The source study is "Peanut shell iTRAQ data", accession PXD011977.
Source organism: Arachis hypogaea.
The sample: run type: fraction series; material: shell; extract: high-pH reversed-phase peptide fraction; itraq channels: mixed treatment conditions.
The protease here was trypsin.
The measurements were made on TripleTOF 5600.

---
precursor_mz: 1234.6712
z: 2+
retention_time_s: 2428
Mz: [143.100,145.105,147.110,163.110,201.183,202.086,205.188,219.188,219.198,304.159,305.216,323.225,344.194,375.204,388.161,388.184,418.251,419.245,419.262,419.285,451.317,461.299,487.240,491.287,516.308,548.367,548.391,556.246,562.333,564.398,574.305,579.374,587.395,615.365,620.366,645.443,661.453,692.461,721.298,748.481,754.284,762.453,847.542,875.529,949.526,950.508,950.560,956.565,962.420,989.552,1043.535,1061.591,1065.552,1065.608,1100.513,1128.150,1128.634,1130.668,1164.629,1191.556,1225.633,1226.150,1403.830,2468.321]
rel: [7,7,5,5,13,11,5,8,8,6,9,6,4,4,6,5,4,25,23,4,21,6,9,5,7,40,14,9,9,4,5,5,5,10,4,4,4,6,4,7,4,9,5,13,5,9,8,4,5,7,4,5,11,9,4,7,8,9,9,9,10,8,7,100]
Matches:
* (itraq8)-NPVFLNWEVN(deam)EELQK(itraq8): tentative
* (itraq8)-NPVFLNWEVNEELQK(itraq8) via the M+1 peak: tentative
The extra dalton could be deamidation or an isotope peak.
Annotation, taking the likeliest candidate:
m/z 451.317: y1
m/z 579.374: y2
m/z 692.461: y3
m/z 950.560: y5
m/z 1065.552: y6
m/z 1164.629: y7
m/z 419.262: b1
m/z 516.308: b2
m/z 615.365: b3
m/z 762.453: b4
m/z 875.529: b5
m/z 574.305: y7-NH3^2
m/z 1226.150: parent-NH3^2
m/z 2468.321: parent
m/z 344.194: internal PVF
m/z 375.204: internal FLN